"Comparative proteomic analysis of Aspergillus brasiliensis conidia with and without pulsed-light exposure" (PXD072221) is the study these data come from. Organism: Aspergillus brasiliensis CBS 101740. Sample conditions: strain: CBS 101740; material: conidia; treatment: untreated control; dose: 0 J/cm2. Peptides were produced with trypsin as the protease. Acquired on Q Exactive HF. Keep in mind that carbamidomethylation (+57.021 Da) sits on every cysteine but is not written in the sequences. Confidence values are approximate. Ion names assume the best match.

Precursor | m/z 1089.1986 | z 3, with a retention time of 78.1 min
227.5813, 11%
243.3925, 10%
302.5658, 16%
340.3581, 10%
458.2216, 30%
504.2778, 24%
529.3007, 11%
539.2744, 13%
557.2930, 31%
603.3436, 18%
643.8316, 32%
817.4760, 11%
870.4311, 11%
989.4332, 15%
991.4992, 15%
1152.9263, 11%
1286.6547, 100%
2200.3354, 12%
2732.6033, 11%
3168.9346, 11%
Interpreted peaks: 504.2778 [y5], 603.3436 [y6 +V], 817.4760 [y8 +TI], 1286.6547 [y12], 643.8316 [y12^2+], 458.2216 [b5], 557.2930 [b6 +V], 539.2744 [b6-H2O], 529.3007 [a6]
Peptide: VTGAEVPTPYAVGLENM[+15.9949]SFPQEDTIVSQAAK
Match confidence: 60%
Next best: none of these - 40%
Neutral mass: 3264.574 Da